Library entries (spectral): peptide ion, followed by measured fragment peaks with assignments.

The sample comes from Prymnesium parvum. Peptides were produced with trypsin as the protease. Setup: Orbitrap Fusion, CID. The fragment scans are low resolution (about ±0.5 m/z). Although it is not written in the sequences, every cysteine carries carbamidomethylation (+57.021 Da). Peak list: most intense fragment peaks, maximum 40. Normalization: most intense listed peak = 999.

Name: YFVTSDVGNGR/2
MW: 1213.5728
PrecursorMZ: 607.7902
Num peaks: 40
221.12 102
230.20 99
272.10 104
283.13 701 a2
284.15 337
311.14 760 b2
312.15 391
343.16 353
344.21 123
403.25 501 y4
404.26 203
410.23 217 b3
411.15 291
453.20 246
471.19 259
494.22 121
502.24 93 y5
508.82 110
511.21 94 b4
512.25 111
559.20 121
576.93 128
590.27 191
599.30 579
599.98 555
617.35 156 y6
618.31 126
704.34 286 y7
705.36 275
745.32 679
746.17 241
801.32 104
803.45 136
805.44 491 y8
806.43 613
807.29 138
813.41 147
904.50 368 y9
905.53 999
906.33 145
How sure: 99%

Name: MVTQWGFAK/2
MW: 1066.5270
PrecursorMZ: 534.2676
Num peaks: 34
158.18 27
203.15 142 a2
204.08 17
218.18 17 y2
230.79 10
231.15 118 b2
232.15 16
262.81 47
263.18 999
263.82 17
332.25 26 b3
334.19 278
365.21 19 y3
369.26 13
419.25 40 y7++
419.73 27
422.27 45 y4
460.18 25 b4
486.30 17
516.29 21
516.93 10
525.27 225 parent-H2O++
525.81 162
608.34 61 y5
609.28 23 y5 isotope
646.35 22 b5
703.41 14
736.44 36 y6
737.33 13 y6 isotope
821.47 12
837.04 16
837.50 344 y7
838.47 194 y7 isotope
936.52 19
How sure: 99%